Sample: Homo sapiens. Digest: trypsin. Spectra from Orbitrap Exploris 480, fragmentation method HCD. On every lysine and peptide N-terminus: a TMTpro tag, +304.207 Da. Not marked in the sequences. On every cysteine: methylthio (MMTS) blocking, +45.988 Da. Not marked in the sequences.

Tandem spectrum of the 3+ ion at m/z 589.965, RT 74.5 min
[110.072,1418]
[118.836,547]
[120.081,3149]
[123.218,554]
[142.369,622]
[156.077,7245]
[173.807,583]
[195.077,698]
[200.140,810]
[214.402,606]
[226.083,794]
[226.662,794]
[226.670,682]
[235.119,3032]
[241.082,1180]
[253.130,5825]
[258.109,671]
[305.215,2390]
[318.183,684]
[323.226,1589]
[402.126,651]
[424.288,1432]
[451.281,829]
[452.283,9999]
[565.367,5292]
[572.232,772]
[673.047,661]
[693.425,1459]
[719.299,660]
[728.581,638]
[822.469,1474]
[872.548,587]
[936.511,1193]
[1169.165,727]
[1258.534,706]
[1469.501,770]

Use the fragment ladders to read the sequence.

Precursor at m/z 589.965 and 3+, hence neutral mass 1766.873 Da.

Starting from water plus a proton (19.018), the y series reads from the C-terminus:
y1 156.077: +137.059 = H
y2 253.130: +97.053 = P
y3 402.126: +148.996 = C(+45.99)
y5 572.232: +170.106 = a gap consistent with A + V, or G + L/I
y6 719.299: +147.067 = F
Delta mass, final y ion to intact peptide (MH+): 1048.58 = an unresolved gap

b-ion ladder, read starting at the N-terminus, from a single proton (1.007):
b1 452.283: +451.276 = F with the terminal +304.21
b2 565.367: +113.084 = L/I
b3 693.425: +128.058 = Q
b4 822.469: +129.044 = E
b5 936.511: +114.042 = N

From b 936.511, y 719.299 and the neutral mass: 113.08 = L/I

Combined: FLQENLF[170.106 Da]CPH. These steps give only the mass of each gap. Any L could be I.

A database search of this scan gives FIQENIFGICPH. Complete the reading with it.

- GI: calculated 170.106, observed 170.106
Whole peptide: calculated 1766.881 Da, measured 1766.873.

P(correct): 0.99
Peak annotations:
- 110.072: Imm-H
- 120.081: Imm-F
- 156.077: y1+
- 235.119: y2-H2O+
- 253.130: y2+
- 258.109: y4++
- 305.215: whole tag
- 318.183: IFG internal
- 402.126: y3+
- 424.288: a1+
- 452.283: b1+
- 565.367: b2+
- 572.232: y5+
- 693.425: b3+
- 719.299: y6+
- 822.469: b4+
- 936.511: b5+